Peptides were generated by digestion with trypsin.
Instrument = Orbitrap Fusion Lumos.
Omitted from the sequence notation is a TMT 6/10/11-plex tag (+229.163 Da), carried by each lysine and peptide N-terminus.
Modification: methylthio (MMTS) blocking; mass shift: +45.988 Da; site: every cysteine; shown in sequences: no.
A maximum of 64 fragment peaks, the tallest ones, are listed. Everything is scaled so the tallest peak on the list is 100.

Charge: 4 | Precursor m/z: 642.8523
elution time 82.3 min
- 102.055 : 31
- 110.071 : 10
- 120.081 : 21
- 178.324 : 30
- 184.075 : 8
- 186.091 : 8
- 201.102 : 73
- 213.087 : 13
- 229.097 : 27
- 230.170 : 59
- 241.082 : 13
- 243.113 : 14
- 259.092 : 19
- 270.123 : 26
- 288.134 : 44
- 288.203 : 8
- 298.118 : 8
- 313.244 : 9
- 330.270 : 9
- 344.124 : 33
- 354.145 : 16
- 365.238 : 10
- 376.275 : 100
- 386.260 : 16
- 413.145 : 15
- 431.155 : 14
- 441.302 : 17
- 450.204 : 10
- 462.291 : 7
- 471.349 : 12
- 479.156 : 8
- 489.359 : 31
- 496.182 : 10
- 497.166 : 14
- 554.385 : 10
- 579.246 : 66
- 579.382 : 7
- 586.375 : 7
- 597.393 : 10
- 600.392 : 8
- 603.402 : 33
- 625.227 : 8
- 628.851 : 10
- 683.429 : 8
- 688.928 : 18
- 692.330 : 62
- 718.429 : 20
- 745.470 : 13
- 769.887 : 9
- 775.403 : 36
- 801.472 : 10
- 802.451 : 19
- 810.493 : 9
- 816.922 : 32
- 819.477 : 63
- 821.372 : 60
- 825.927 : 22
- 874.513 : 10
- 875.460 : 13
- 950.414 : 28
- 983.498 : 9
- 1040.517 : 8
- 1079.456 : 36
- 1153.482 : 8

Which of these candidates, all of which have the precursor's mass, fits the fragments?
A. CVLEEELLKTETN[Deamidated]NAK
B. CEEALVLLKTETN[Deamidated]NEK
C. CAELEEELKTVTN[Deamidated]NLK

Answer: C
Matches (b and y ions) = 1 for A, 3 for B and 19 for C.

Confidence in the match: confident
Fragment annotation:
* 102.06 = Imm-E
* 230.17 = cleaved tag
* 241.08 = int EE-H2O
* 259.09 = int EE
* 376.28 = y1
* 450.20 = b2
* 471.35 = y2-H2O
* 489.36 = y2
* 579.25 = b3
* 586.38 = y3-NH3
* 600.39 = int ELK
* 603.40 = y3
* 688.93 = y8++
* 692.33 = b4
* 718.43 = y4
* 745.47 = y9++
* 775.40 = b9++
* 801.47 = y5-H2O
* 802.45 = y5-NH3
* 816.92 = b10-H2O++
* 819.48 = y5
* 821.37 = b5
* 825.93 = b10++
* 874.51 = y11++
* 875.46 = b11++
* 950.41 = b6
* 983.50 = b13++
* 1040.52 = b14++
* 1079.46 = b7